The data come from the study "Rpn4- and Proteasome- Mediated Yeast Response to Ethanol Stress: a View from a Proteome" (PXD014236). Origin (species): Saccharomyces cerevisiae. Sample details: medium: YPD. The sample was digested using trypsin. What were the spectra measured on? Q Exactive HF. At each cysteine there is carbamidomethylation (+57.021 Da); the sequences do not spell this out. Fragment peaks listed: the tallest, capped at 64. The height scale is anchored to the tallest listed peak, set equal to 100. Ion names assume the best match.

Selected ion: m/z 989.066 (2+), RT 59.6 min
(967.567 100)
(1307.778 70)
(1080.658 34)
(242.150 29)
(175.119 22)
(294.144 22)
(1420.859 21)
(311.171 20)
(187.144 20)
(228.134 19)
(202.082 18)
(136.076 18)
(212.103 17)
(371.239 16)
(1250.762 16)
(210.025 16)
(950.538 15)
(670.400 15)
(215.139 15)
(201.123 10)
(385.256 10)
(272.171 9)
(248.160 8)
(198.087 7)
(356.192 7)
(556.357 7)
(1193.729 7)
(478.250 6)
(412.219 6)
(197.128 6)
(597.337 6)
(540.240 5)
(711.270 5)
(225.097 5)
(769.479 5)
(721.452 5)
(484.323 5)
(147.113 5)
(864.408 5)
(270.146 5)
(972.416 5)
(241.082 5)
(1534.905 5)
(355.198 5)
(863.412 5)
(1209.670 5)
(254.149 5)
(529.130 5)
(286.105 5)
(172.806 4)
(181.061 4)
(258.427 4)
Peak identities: y1 +R at 175.119, y3 +PV at 371.239, y5 +GK at 556.357, y6 +N at 670.400, y9 +PTV at 967.567, y10 +I at 1080.658, y11 +I at 1193.729, y12 +G at 1250.762, y13 +G at 1307.778, y14 +L at 1420.859, y15 +N at 1534.905, b2 +LQ at 242.150, b3 +N at 356.192, y9-NH3 at 950.538, b5-NH3 at 540.240, int. PV at 197.128, int. TV at 201.123, int. NS at 202.082, int. NL at 228.134, int. PTVN at 412.219, int. PTVNGK at 597.337
Ranked matches:
- LQNSNLGGIIPTVNGKPVR: near certain
Elemental formula: C86H149N27O26
Intensity explained: 63%
Bonds covered: 13 of 18
Observed mass: 1976.117 Da
Residues whose order the peaks leave open: L1-Q2, P11-V13, G15-K16, P17-V18